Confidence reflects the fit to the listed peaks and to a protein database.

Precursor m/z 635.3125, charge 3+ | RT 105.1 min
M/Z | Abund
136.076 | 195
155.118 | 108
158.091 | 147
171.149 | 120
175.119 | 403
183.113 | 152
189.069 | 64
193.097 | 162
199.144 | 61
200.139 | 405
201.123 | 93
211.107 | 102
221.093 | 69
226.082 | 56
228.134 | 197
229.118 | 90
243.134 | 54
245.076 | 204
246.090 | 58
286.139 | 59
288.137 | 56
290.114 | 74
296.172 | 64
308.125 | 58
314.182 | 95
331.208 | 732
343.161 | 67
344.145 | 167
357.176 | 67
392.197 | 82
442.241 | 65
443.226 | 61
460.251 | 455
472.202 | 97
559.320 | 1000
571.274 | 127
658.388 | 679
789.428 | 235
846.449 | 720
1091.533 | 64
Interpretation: NLDEVLENMGMVVEGVR [near certain, 99%]
Monoisotopic mass: 1902.9179 Da
Intensity explained: 87%
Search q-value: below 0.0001
Species: Priestia megaterium
Observed mass: 1902.916 Da
Order taken from the database: N1-L2, L6-E7, N8-M9, G15-V16
Peak labels: [(559.32, "y5"), (331.21, "y3"), (846.45, "y8"), (658.39, "y6"), (460.25, "y4"), (200.14, "a2"), (175.12, "y1"), (789.43, "y7"), (245.08, "internal DE"), (228.13, "b2"), (344.15, "internal DEV"), (158.09, "y1-NH3"), (571.27, "b5"), (171.15, "internal VV-CO"), (211.11, "b2-NH3"), (472.20, "b4"), (314.18, "y3-NH3"), (201.12, "internal LD-CO"), (229.12, "internal LD"), (357.18, "internal LEN"), (343.16, "b3"), (442.24, "y4-H2O"), (1091.53, "y10"), (189.07, "internal MG"), (199.14, "internal VV"), (443.23, "y4-NH3"), (286.14, "internal VEG"), (246.09, "internal NM"), (288.14, "internal GMV"), (243.13, "internal LE")]

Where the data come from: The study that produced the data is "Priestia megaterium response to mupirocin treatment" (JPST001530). The sample is from Priestia megaterium NBRC 15308 = ATCC 14581. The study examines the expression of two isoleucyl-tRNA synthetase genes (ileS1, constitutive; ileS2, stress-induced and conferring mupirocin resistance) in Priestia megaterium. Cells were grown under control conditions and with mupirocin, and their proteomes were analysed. Conditions of this sample: strain: NBRC 15308 (ATCC 14581). The proteins underwent trypsin digestion. The mass spectrometer was Q Exactive.